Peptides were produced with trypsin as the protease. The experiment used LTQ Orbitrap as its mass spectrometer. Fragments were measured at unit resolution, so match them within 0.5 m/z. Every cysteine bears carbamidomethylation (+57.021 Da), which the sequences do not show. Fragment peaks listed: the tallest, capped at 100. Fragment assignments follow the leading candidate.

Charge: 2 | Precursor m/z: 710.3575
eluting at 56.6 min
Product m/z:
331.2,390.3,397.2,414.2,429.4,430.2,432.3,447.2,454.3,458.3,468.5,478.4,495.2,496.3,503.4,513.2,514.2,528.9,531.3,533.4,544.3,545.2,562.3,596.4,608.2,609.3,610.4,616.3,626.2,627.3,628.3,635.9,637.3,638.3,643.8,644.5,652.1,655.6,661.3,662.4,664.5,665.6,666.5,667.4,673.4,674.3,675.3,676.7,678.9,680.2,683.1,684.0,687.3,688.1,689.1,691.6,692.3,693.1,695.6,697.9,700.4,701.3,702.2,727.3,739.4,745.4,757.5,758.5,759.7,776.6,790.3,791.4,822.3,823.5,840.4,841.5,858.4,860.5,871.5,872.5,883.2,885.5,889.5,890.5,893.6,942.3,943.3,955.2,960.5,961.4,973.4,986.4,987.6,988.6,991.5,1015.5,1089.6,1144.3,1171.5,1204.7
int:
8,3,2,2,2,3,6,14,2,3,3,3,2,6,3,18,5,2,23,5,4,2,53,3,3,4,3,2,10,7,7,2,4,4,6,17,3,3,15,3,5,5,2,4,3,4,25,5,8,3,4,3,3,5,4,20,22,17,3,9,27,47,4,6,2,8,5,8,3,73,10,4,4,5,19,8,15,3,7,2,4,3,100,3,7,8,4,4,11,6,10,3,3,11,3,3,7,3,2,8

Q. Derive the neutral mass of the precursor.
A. From (m/z − 1.00728) × 2 we get 1418.700 Da.

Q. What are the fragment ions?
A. 390.3 = y3 | 447.2 = y4 | 562.3 = y5 | 675.3 = y6 | 776.6 = y7 | 889.5 = y8 | 988.6 = y9 | 1089.6 = y10 | 1204.7 = y11 | 331.2 = b3 | 432.3 = b4 | 531.3 = b5 | 644.5 = b6 | 745.4 = b7 | 858.4 = b8 | 973.4 = b9 | 544.3 = y5-H2O | 758.5 = y7-H2O | 871.5 = y8-H2O | 414.2 = b4-H2O | 513.2 = b5-H2O | 626.2 = b6-H2O | 727.3 = b7-H2O | 840.4 = b8-H2O | 701.3 = precursor-H2O(2+) | 890.5 = y8 iso1

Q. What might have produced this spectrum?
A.
- TNDTVITIDGNTR (prob. 0.99)

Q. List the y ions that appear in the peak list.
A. y3, y4, y5, y6, y7, y8, y9, y10 and y11.

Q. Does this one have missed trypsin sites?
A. Missed sites: 0.